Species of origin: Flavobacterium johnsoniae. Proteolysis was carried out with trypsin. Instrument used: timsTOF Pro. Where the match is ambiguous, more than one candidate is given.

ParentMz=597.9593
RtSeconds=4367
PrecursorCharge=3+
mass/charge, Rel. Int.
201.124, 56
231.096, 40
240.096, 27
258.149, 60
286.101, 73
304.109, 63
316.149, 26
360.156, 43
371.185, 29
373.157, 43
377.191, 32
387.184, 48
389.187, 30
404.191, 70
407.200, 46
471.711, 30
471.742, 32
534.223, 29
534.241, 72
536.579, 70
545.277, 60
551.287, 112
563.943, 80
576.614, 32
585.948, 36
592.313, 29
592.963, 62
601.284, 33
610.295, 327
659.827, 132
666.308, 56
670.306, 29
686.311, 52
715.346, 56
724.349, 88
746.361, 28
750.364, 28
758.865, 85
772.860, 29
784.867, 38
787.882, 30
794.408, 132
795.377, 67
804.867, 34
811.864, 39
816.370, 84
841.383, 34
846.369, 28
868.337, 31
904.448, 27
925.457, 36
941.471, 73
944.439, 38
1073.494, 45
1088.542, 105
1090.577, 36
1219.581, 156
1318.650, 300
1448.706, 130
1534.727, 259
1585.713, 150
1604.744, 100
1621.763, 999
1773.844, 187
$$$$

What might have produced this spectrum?
GLSSEVMFFKDFQEK, 99%

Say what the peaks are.
y13 (1621.763), y9++ (610.295), y10 (1318.650), y12 (1534.727), y9 (1219.581), y10++ (659.827), y6 (794.408), y4 (551.287), y8 (1088.542), y13-NH3 (1604.744), y11++ (724.349), b13++ (758.865), y7 (941.471), b3 (258.149), internal LS (201.124), y11-H2O++ (715.346), y5 (666.308), b7-H2O (686.311), y3-NH3 (387.184), y9-H2O++ (601.284), y6-NH3++ (389.187), internal SEV (316.149)

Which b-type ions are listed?
b3 and b13.

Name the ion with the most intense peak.
The m/z 1621.763 peak is y13, meaning the last 13 residues (SSEVMFFKDFQEK), charge 1+.

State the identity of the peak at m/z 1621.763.
Identity of m/z 1621.763: y13 - the last 13 residues (SSEVMFFKDFQEK), charge 1+.

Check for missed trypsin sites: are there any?
missed=1; after K10.